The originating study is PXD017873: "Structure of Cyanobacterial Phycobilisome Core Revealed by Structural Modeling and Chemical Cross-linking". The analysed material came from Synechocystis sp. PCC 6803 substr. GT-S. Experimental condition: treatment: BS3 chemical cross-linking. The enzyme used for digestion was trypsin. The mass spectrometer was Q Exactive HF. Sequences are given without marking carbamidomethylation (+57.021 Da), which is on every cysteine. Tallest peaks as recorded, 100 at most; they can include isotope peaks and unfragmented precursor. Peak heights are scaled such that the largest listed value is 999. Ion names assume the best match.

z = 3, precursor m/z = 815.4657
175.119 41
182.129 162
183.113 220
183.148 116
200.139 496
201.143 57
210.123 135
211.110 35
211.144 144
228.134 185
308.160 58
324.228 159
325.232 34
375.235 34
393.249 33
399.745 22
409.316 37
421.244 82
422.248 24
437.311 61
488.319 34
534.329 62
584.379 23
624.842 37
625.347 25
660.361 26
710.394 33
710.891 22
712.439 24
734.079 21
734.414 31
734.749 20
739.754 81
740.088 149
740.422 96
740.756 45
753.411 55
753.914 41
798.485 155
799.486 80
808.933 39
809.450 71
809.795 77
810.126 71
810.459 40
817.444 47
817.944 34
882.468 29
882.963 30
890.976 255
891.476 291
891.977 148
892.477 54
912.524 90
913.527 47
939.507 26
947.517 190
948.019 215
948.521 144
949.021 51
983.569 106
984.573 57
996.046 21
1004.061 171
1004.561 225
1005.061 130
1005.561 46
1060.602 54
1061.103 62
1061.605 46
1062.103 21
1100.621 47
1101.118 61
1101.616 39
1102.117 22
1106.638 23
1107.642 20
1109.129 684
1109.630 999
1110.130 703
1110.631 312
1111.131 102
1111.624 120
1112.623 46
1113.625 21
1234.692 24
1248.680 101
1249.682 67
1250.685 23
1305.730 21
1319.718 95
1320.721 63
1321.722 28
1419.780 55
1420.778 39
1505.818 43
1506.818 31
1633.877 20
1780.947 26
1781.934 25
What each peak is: 175.119 [y1], 375.235 [y3], 488.319 [y4], 798.485 [y7], 399.745 [y7++], 912.524 [y8], 983.569 [y9], 1248.680 [y11], 624.842 [y11++], 1319.718 [y12], 660.361 [y12++], 1505.818 [y14], 753.411 [y14++], 1633.877 [y15], 817.444 [y15++], 1780.947 [y16], 890.976 [y16++], 947.517 [y17++], 1004.061 [y18++], 1060.602 [y19++], 1109.129 [y20++], 739.754 [y20+++], 228.134 [b2], 808.933 [y15-NH3++], 882.468 [y16-NH3++], 1100.621 [y20-NH3++], 210.123 [b2-H2O], 211.110 [b2-NH3], 308.160 [b3-NH3], 421.244 [b4-NH3], 534.329 [b5-NH3], 200.139 [a2], 809.795 [precursor-NH3+++], 183.148 [int. PL-CO], 211.144 [int. PL], 324.228 [int. PLL], 437.311 [int. PLLI], 584.379 [int. PLLIF], 712.439 [int. PLLIFQ], 201.143 [a2 isotope], 325.232 [int. PLL isotope], 422.248 [b4-NH3 isotope], 625.347 [y11++ isotope], 740.088 [y20+++ isotope], 740.422 [y20+++ 2nd isotope], 740.756 [y20+++ 3rd isotope], 753.914 [y14++ isotope], 799.486 [y7 isotope], 810.126 [precursor-NH3+++ isotope], 810.459 [precursor-NH3+++ 2nd isotope], 817.944 [y15++ isotope], 882.963 [y16-NH3++ isotope], 891.476 [y16++ isotope], 891.977 [y16++ 2nd isotope], 892.477 [y16++ 3rd isotope], 913.527 [y8 isotope], 948.019 [y17++ isotope], 948.521 [y17++ 2nd isotope], 949.021 [y17++ 3rd isotope], 984.573 [y9 isotope], 1004.561 [y18++ isotope], 1005.061 [y18++ 2nd isotope], 1005.561 [y18++ 3rd isotope], 1061.103 [y19++ isotope], 1061.605 [y19++ 2nd isotope], 1062.103 [y19++ 3rd isotope], 1101.118 [y20-NH3++ isotope], 1101.616 [y20-NH3++ 2nd isotope], 1102.117 [y20-NH3++ 3rd isotope], 1109.630 [y20++ isotope], 1110.130 [y20++ 2nd isotope], 1110.631 [y20++ 3rd isotope], 1249.682 [y11 isotope], 1250.685 [y11 2nd isotope], 1320.721 [y12 isotope], 1321.722 [y12 2nd isotope], 1506.818 [y14 isotope]
Interpretation: QVPLLIFQSVAHQANPNVLSLR
Match confidence: 99%
Close rivals: none close
Modifications: none | Elemental formula: C111H182N32O30 | Precursor error: +2.2 ppm | Cleavages seen: 15 of 21 | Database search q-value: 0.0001 | Species: Synechocystis sp. | Order not fixed by the main ion series: Q1-V2, S9-V10, H12-Q13, P16-V18, S20-L21